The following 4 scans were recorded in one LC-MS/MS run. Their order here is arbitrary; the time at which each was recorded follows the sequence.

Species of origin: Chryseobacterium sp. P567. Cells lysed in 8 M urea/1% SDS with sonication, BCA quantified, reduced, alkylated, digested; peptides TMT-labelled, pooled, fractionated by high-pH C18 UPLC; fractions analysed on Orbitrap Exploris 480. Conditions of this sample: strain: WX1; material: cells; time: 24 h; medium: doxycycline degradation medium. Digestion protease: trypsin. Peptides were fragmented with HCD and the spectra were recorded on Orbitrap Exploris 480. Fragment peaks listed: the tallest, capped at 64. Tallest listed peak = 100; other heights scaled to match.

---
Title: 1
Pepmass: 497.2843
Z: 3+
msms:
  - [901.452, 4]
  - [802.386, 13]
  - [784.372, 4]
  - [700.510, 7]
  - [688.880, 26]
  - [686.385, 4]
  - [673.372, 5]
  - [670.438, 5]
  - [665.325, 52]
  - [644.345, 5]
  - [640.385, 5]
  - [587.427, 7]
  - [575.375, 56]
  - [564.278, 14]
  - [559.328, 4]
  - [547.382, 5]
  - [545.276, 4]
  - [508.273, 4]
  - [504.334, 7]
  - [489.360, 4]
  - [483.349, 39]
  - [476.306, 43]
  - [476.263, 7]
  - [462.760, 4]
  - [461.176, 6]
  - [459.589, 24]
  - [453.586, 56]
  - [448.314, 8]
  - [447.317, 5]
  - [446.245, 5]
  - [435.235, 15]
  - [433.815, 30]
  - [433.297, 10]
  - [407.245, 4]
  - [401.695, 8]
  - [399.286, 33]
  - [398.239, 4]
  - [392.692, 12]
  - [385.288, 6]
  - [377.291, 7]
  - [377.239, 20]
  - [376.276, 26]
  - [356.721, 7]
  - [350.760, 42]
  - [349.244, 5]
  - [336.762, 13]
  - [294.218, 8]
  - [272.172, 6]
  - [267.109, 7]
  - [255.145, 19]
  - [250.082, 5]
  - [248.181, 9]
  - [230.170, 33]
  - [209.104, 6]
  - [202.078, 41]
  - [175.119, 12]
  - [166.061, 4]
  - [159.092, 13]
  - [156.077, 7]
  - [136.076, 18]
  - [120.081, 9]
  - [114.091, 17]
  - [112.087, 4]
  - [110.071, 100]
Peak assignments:
175.119  y1 +R
272.172  y2 +P
435.235  y3 +Y
564.278  y4 +E
665.325  y5 +T
802.386  y6 +H
401.695  y6++
901.452  y7 +V
255.145  y2-NH3
784.372  y6-H2O
392.692  y6-H2O++
110.071  immonium H
112.087  immonium R-NH3
120.081  immonium F
136.076  immonium Y
230.170  cleaved tag
Matches: {"(+229.16)-LFVVHTEYPR": "95%"}
tR = 27.4 min

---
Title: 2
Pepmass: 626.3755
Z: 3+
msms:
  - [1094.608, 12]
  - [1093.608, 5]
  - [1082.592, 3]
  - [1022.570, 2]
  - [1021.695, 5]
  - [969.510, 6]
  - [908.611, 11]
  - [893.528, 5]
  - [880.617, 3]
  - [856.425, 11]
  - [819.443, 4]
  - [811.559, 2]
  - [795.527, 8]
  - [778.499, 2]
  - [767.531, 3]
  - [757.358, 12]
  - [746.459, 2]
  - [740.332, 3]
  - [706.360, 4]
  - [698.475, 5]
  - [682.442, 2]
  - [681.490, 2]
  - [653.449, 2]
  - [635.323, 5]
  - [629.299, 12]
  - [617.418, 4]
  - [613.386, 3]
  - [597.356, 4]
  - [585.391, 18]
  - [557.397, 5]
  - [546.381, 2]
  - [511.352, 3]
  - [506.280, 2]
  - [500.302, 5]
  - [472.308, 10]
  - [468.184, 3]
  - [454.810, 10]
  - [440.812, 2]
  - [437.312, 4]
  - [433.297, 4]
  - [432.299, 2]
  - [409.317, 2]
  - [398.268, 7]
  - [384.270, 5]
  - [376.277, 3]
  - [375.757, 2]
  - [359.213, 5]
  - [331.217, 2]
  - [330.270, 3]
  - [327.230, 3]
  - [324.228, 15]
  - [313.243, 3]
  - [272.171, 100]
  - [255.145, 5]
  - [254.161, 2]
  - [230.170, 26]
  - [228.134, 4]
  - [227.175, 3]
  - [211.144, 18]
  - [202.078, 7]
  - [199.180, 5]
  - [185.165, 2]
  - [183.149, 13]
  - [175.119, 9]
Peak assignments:
175.119  y1 +R
272.171  y2 +P
629.299  y6
757.358  y7 +Q
856.425  y8 +V
969.510  y9 +I
1082.592  y10 +L
228.134  b2 +IN
585.391  b3 +K(+229.16)
682.442  b4 +P
795.527  b5 +L
398.268  b5++
908.611  b6 +L
454.810  b6++
1021.695  b7 +I
511.352  b7++
254.161  y2-H2O
255.145  y2-NH3
740.332  y7-NH3
778.499  b5-NH3
557.397  a3
767.531  a5
880.617  a6
183.149  int. PL-CO
199.180  int. LL-CO
211.144  int. PL
227.175  int. LL
324.228  int. PLL
437.312  int. PLLI
472.308  int. NK(+229.16)
230.170  cleaved tag
Matches: {"INK(+229.16)PLLIVQGANDPR": "99%"}
tR = 29.8 min

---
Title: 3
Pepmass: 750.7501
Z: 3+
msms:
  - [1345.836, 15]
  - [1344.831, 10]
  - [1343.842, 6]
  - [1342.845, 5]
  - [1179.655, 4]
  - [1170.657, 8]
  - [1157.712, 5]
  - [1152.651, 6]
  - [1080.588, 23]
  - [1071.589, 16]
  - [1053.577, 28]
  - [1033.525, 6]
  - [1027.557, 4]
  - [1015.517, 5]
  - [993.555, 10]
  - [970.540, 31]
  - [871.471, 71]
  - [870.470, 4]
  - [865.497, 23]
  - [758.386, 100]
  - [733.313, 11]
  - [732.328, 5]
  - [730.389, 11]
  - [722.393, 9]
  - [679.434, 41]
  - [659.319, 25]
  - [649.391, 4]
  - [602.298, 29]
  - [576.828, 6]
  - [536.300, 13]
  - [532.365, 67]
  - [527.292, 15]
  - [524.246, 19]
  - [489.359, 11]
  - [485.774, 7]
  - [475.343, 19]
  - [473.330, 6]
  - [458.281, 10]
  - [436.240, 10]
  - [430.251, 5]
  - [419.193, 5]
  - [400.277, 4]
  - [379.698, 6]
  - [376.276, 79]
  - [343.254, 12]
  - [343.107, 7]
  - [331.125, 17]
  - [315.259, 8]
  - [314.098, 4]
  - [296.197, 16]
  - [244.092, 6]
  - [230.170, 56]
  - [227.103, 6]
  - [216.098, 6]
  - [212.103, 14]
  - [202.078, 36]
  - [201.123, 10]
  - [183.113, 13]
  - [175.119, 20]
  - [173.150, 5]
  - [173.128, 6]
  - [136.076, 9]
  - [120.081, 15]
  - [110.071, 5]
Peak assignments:
376.276  y1 +K(+229.16)
475.343  y2 +V
532.365  y3 +G
679.434  y4 +F
865.497  y6 +N(+0.98)A
993.555  y7 +Q
1080.588  y8 +S
1179.655  y9 +V
430.251  b2 +(+229.16)-AE
602.298  b4 +GN(+0.98)
659.319  b5 +G
758.386  b6 +V
871.471  b7 +I
970.540  b8 +V
1071.589  b9 +T
1170.657  b10 +V
1053.577  b9-H2O
1152.651  b10-H2O
730.389  a6
173.128  int. VT-CO
183.113  int. VT-H2O
201.123  int. VT
216.098  int. SQ
244.092  int. QN(+0.98)
331.125  int. SQN(+0.98)
120.081  immonium F
230.170  cleaved tag
Matches: {"(+229.16)-AEGN(+0.98)GVIVTVSQN(+0.98)AFGVK(+229.16)": "95%"}
tR = 39.1 min

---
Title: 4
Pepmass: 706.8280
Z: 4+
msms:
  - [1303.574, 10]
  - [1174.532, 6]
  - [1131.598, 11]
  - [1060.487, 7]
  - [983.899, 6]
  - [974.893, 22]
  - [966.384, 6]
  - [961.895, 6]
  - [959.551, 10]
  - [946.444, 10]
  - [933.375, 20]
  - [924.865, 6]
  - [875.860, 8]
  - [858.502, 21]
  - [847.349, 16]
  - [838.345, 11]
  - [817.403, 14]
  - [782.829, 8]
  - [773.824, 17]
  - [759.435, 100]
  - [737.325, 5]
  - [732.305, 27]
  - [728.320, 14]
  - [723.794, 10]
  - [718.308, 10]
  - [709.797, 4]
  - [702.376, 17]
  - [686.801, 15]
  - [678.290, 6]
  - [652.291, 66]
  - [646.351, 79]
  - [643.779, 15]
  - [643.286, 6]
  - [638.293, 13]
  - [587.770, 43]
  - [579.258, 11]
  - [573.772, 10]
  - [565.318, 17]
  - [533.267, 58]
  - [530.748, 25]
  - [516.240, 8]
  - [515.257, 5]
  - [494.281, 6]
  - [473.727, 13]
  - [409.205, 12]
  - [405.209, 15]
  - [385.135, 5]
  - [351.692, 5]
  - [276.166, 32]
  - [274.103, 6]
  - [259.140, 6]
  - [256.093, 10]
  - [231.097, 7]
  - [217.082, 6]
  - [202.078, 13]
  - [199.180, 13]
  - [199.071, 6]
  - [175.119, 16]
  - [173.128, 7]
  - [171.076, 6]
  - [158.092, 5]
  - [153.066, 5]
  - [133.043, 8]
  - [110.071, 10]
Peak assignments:
175.119  y1 +R
276.166  y2 +T
405.209  y3 +E
533.267  y4 +Q
646.351  y5 +I
759.435  y6 +L
858.502  y7 +V
959.551  y8 +T
1131.598  y10 +GD
494.281  b2 +(+229.16)-YT
565.318  b3 +A
702.376  b4 +H
351.692  b4++
817.403  b5 +D
409.205  b5++
946.444  b6 +E
473.727  b6++
1060.487  b7 +N
530.748  b7++
1174.532  b8 +N
587.770  b8++
1303.574  b9 +E
652.291  b9++
732.305  b10++ +C(+57.02)
782.829  b11++ +T
847.349  b12++ +E
875.860  b13++ +G
933.375  b14++ +D
983.899  b15++ +T
158.092  y1-NH3
259.140  y2-NH3
515.257  y4-H2O
516.240  y4-NH3
579.258  b8-NH3++
643.286  b9-H2O++
643.779  b9-NH3++
723.794  b10-NH3++
773.824  b11-H2O++
838.345  b12-H2O++
924.865  b14-NH3++
974.893  b15-H2O++
199.071  int. DT-H2O
217.082  int. DT
231.097  int. TE
256.093  int. GDT-H2O
274.103  int. GDT
110.071  immonium H
133.043  immonium C(cam)
Matches: {"(+229.16)-YTAHDENNEC(+57.02)TEGDTVLIQETR": "99%"}
tR = 23.9 min